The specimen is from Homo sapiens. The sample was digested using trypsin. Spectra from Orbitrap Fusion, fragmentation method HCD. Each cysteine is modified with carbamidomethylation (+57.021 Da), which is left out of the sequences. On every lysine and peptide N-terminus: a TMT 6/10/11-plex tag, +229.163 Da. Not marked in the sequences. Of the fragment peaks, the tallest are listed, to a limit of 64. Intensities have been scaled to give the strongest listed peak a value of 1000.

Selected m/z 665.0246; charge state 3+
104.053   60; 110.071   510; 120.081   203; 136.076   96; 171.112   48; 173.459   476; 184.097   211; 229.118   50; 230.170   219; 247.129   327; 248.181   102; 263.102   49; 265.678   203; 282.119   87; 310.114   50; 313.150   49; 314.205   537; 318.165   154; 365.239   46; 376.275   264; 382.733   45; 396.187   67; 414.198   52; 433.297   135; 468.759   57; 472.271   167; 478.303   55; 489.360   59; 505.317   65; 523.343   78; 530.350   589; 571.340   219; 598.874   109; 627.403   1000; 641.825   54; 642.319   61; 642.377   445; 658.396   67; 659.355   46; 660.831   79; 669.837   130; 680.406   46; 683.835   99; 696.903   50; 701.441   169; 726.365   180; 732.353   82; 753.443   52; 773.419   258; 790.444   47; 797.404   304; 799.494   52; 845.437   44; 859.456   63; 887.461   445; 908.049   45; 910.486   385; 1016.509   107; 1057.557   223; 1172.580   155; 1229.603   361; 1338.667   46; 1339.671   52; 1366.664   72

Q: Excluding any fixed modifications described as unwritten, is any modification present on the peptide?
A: No reportable modification.

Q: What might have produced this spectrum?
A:
  GFYEALFDGHPPGK [confident]

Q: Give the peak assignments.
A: {"110.071": "imm(H)", "120.081": "imm(F)", "136.076": "imm(Y)", "230.170": "cleaved tag", "263.102": "internal FD", "265.678": "y3²⁺", "310.114": "internal DGH", "314.205": "y4²⁺", "376.275": "y1", "382.733": "y5²⁺", "433.297": "y2", "468.759": "y7²⁺", "530.350": "y3", "627.403": "y4", "659.355": "p-NH3³⁺", "683.835": "b10²⁺", "726.365": "b4", "797.404": "b5", "910.486": "b6", "1057.557": "b7", "1172.580": "b8", "1229.603": "b9", "1338.667": "a10", "1339.671": "a10 isotope", "1366.664": "b10"}

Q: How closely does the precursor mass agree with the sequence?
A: Calc. m/z 665.0243, error +0.4 ppm.

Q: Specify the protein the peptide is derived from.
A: Isoform 2 of Elongation factor 1-delta (EEF1D, P29692-2), residues 245 to 258.

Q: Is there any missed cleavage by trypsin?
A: Missed cleavages: none.

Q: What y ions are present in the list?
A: y1, y2, y3, y4, y5 and y7.